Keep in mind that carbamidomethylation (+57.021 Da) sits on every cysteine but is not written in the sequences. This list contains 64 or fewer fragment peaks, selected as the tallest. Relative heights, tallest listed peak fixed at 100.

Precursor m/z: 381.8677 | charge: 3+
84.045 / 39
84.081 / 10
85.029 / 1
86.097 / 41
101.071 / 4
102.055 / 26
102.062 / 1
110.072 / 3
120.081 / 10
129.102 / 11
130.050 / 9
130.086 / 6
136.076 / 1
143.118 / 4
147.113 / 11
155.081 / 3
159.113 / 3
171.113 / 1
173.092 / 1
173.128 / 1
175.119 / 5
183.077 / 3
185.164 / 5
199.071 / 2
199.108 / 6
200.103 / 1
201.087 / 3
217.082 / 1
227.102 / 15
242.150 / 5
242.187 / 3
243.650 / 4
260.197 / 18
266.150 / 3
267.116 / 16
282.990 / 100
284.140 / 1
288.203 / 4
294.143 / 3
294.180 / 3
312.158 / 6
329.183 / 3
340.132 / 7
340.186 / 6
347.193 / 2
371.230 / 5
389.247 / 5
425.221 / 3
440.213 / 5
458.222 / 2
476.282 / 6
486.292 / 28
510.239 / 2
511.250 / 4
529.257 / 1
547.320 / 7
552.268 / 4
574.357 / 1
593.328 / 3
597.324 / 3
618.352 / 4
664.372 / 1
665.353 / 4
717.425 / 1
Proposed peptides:
#1 ESIQAEPELK: 99%
Mods: none; Elemental formula: C49H82N12O19; Theoretical neutral mass: 1142.5819 Da; Precursor error: -0.6 ppm; Explained intensity: 48%; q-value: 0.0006; Measured neutral mass: 1142.581 Da; Order not shown by the fragments: E1-S2, I3-Q4, P7-E8
Interpreted peaks: imm(E-H2O) at 84.045, imm(K-NH3) at 84.081, imm(L/I) at 86.097, imm(Q) at 101.071, a1 at 102.055, y1-H2O at 129.102, y1-NH3 at 130.086, y1 at 147.113, b2-H2O at 199.071, b2 at 217.082, y2-H2O at 242.187, y4^2+ at 243.650, y2 at 260.197, b3-H2O at 312.158, internal SIQ at 329.183, internal PEL at 340.186, y3-H2O at 371.230, b4-H2O at 440.213, b4 at 458.222, y4 at 486.292, b5-H2O at 511.250, b5 at 529.257, y5-H2O at 597.324

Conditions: The sample: organism: Helicobacter pylori. enzyme=trypsin.